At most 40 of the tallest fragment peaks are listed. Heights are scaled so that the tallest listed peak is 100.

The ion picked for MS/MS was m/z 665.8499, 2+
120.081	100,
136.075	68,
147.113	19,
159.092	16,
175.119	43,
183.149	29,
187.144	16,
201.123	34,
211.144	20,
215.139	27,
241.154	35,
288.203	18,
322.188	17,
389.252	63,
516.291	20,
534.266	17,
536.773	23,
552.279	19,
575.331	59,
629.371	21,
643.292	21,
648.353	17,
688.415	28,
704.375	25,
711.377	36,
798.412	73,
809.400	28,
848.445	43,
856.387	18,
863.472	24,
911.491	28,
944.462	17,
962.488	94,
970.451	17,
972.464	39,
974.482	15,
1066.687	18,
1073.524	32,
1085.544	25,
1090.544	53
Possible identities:
  (+27.99)-LVQNC(+57.02)LWTLR, good
PTMs: formylation on the N-terminus and carbamidomethylation on C5; Calculated monoisotopic mass: 1329.6863 Da; Precursor error: -0.8 ppm; Matched intensity: 43%; Bond coverage: 8 of 9
Fragment assignments:
120.081	100 <?>,
136.075	68 <?>,
147.113	19 <?>,
159.092	16 <Imm-W>,
175.119	43 <y1+>,
183.149	29 <?>,
187.144	16 <int TL-CO>,
201.123	34 <?>,
211.144	20 <?>,
215.139	27 <int TL>,
241.154	35 <b2+>,
288.203	18 <y2+>,
322.188	17 <?>,
389.252	63 <y3+>,
516.291	20 <?>,
534.266	17 <?>,
536.773	23 <y8-H2O++>,
552.279	19 <?>,
575.331	59 <y4+>,
629.371	21 <?>,
643.292	21 <b5+>,
648.353	17 <?>,
688.415	28 <y5+>,
704.375	25 <?>,
711.377	36 <?>,
798.412	73 <?>,
809.400	28 <?>,
848.445	43 <y6+>,
856.387	18 <?>,
863.472	24 <?>,
911.491	28 <?>,
944.462	17 <?>,
962.488	94 <y7+>,
970.451	17 <?>,
972.464	39 <?>,
974.482	15 <?>,
1066.687	18 <?>,
1073.524	32 <y8-NH3+>,
1085.544	25 <?>,
1090.544	53 <y8+>

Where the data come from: The sample analysed here came from Homo sapiens. Sample details: strain: HEK-293T; material: cells; genotype: Flag empty vector; treatment: anti-Flag immunoprecipitation; time: 48 h after transfection; extract: Flag M2-agarose pull-down, SDS-PAGE. The protease used was trypsin. The fragmentation method was HCD, and the measurements were made on Orbitrap Fusion Lumos.